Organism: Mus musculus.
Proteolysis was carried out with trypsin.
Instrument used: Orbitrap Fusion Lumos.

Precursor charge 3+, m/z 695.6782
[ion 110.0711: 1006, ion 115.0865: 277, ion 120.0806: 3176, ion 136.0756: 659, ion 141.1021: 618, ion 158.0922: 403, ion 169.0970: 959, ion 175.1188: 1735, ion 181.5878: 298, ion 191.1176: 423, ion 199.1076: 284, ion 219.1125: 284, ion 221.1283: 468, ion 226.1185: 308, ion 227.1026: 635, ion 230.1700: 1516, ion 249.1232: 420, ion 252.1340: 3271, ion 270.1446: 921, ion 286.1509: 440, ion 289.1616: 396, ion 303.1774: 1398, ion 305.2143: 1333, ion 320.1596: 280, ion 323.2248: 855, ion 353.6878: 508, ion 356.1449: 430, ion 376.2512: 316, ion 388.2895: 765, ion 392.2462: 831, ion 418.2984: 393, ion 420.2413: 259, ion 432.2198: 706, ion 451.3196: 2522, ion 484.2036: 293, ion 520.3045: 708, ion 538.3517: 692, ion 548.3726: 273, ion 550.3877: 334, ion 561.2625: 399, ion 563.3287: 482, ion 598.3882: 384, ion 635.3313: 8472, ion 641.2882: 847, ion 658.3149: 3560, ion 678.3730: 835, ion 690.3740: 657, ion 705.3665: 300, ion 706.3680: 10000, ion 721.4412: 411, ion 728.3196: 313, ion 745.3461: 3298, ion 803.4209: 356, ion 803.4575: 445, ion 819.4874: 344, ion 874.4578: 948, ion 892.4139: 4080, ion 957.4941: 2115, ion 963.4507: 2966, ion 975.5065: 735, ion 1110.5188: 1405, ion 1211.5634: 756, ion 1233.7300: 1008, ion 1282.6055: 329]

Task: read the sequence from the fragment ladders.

Since the precursor at m/z 695.6782 has charge 3+, its neutral mass is 2084.013 Da.

y ladder (C-terminus first), start = water + proton (19.018):
y1 175.1188: +156.1010 = R
y2 303.1774: +128.0586 = Q
y3 432.2198: +129.0424 = E
y4 561.2625: +129.0427 = E
y5 658.3149: +97.0524 = P
y6 745.3461: +87.0312 = S
y7 892.4139: +147.0678 = F
y8 963.4507: +71.0368 = A
y9 1110.5188: +147.0681 = F
y10 1211.5634: +101.0446 = T
y11 1282.6055: +71.0421 = A
Delta mass, final y ion to intact peptide (MH+): 802.41 = a stretch of undetermined residues

The b-ion series, read from the N-terminus, with a start of 1.007 (one proton):
b1 392.2462: +391.2389 = S with the terminal +304.21
b2 520.3045: +128.0583 = Q
b3 635.3313: +115.0268 = D
b4 706.3680: +71.0367 = A
b5 803.4209: +97.0529 = P
b6 874.4578: +71.0369 = A
b7 975.5065: +101.0487 = T

Matched to (tmtpro)-SQDAPATFAFSPEEQR, 2084.014 Da calc.

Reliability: 0.99
Peak annotations: 120.0806: immonium F, 141.1021: AP-CO internal, 158.0922: y1-NH3, 169.0970: AP internal, 175.1188: y1, 191.1176: FA-CO internal, 199.1076: PE-CO internal, 219.1125: FA internal, 221.1283: TF-CO internal, 227.1026: PE internal, 249.1232: TF internal, 252.1340: PAT-H2O internal, 270.1446: PAT internal, 286.1509: y2-NH3, 303.1774: y2, 305.2143: cleaved tag, 320.1596: ATF internal, 356.1449: PEE internal, 392.2462: b1, 432.2198: y3, 484.2036: PEEQ internal, 520.3045: b2, 561.2625: y4, 635.3313: b3, 641.2882: y5-NH3, 658.3149: y5, 678.3730: a4, 706.3680: b4, 728.3196: y6-NH3, 745.3461: y6, 803.4209: b5, 874.4578: b6, 892.4139: y7, 957.4941: b7-H2O, 963.4507: y8, 975.5065: b7, 1110.5188: y9, 1211.5634: y10, 1282.6055: y11